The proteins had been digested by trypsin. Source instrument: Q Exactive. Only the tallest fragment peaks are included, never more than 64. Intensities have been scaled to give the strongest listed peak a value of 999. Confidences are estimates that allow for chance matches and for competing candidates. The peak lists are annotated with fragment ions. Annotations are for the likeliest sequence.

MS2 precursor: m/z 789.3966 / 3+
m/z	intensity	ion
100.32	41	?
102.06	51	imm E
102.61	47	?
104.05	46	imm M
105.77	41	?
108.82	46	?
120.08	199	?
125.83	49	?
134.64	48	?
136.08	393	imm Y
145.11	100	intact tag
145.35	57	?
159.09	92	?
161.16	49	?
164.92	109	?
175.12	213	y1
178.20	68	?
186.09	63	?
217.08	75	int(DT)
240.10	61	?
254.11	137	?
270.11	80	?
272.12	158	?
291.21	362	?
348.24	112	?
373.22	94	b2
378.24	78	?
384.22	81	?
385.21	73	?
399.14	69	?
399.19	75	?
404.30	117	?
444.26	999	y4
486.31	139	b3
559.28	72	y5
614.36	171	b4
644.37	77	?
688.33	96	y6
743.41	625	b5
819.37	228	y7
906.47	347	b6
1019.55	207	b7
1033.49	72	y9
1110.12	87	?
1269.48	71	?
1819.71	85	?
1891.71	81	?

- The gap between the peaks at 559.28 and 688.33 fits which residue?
  The residue mass of glutamate (E) is 129.04, which matches the gap of 129.05.

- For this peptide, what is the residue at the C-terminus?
  R = arginine.

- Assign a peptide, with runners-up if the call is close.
  #1 [iTRAQ4plex]-EVLQEYIAGADTIMEDPATR [0.99]

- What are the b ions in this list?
  b2, b3, b4, b5, b6 and b7.

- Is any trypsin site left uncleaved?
  The peptide contains none.